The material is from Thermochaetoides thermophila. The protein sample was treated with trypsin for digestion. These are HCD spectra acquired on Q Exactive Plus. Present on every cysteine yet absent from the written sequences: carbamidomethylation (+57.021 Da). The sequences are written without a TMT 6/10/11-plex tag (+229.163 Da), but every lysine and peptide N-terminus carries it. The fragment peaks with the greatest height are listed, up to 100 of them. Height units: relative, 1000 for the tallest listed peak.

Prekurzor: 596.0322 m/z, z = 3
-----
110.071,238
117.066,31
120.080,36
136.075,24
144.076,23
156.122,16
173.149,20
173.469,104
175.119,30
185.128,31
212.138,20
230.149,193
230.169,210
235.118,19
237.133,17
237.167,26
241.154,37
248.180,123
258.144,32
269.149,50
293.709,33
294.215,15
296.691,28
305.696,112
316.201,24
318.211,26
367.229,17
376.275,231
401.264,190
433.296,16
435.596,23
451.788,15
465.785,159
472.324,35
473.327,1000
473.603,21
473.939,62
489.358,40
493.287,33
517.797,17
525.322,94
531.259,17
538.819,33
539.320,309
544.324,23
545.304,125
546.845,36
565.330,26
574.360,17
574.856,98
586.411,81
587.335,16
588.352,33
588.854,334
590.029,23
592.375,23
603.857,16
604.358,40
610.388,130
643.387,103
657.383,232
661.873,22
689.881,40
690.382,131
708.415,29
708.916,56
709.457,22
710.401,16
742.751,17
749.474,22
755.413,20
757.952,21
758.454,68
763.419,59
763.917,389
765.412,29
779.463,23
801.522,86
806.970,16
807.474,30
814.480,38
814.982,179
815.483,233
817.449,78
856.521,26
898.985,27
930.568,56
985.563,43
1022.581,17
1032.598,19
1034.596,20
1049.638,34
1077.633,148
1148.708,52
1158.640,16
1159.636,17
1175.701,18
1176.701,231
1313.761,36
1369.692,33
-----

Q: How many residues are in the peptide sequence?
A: Length: 9 residues.

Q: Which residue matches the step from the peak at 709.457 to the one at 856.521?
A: For a gap of 147.064, the match is phenylalanine (F), with residue mass 147.068.

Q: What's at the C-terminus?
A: Lysine, i.e. K.

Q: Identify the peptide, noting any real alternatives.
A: KVDEFVHPK
ID confidence: very strong
Not ruled out: none found

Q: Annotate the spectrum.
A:
- 110.071: immonium H
- 120.080: immonium F
- 230.169: whole tag
- 235.118: int(HP)
- 237.133: int(VH)
- 237.167: y2²⁺
- 294.215: b1²⁺
- 305.696: y3²⁺
- 376.275: y1
- 401.264: b3²⁺
- 465.785: b4²⁺
- 473.327: y2
- 493.287: y6²⁺
- 539.320: b5²⁺
- 588.854: b6²⁺
- 590.029: parent-H2O³⁺
- 592.375: y3-H2O
- 610.388: y3
- 657.383: b7²⁺
- 709.457: y4
- 801.522: b3
- 856.521: y5
- 930.568: b4
- 985.563: y6
- 1049.638: a5
- 1077.633: b5
- 1148.708: a6
- 1176.701: b6
- 1313.761: b7

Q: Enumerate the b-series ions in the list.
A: b1, b3, b4, b5, b6 and b7.

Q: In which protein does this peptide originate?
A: Argininosuccinate synthase (CTHT_0016030, G0S254, Chaetomium thermophilum), residues 929 to 937.

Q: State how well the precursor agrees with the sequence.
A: Compared with the calculated m/z (596.0325), the error amounts to -0.5 ppm.

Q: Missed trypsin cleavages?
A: Total missed: 1 (after K1).